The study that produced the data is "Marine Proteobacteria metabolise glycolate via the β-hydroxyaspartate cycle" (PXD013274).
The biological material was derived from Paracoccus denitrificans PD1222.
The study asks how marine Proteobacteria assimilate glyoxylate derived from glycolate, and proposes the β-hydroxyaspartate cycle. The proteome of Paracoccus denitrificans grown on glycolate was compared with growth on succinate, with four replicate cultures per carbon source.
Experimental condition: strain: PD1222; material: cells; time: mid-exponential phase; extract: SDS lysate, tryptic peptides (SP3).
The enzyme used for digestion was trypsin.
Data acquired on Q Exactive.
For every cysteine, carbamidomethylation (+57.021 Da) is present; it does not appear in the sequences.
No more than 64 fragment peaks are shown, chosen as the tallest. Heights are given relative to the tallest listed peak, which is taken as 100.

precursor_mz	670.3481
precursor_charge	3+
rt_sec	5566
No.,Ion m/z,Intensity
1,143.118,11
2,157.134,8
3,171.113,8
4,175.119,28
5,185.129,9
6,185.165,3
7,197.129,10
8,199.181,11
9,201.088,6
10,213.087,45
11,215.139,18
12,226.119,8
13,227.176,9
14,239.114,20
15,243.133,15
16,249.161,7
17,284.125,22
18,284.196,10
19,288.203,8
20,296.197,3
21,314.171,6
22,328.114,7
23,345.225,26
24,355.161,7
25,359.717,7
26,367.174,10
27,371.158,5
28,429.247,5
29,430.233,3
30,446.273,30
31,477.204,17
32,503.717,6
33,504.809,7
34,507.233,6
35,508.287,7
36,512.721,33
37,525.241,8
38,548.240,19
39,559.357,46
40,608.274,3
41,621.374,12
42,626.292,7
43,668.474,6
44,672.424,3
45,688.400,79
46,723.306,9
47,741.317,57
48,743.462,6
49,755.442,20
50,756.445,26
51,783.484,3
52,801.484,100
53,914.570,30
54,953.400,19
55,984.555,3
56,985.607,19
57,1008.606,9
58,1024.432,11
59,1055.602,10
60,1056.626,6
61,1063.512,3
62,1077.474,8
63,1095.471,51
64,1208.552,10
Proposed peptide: THQSATDPDAAILEITGLR
Match confidence: very high
Elemental formula: C85H141N25O31
Monoisotopic mass: 2008.0225 Da
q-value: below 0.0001
Species: Paracoccus denitrificans
Order not shown by the fragments: T1-H2, S4-A5, P8-D9
Marked peaks: 143.118 int GL-CO, 157.134 int AI-CO, 171.113 int GL, 175.119 y1, 185.129 int AI, 197.129 int IT-H2O, 199.181 int IL-CO, 213.087 int DP, 215.139 int IT, 227.176 int IL, 239.114 b2, 243.133 int LE, 284.125 int PDA, 288.203 y2, 328.114 int DPD, 345.225 y3, 355.161 int PDAA, 367.174 b3, 371.158 b7 2+, 429.247 y4-NH3, 446.273 y4, 477.204 b9 2+, 503.717 b10-H2O 2+, 507.233 b5-H2O, 512.721 b10 2+, 525.241 b5, 548.240 b11 2+, 559.357 y5, 608.274 b6-H2O, 626.292 b6, 688.400 y6, 723.306 b7-H2O, 741.317 b7, 801.484 y7, 914.570 y8, 953.400 b9, 985.607 y9, 1024.432 b10, 1095.471 b11, 1208.552 b12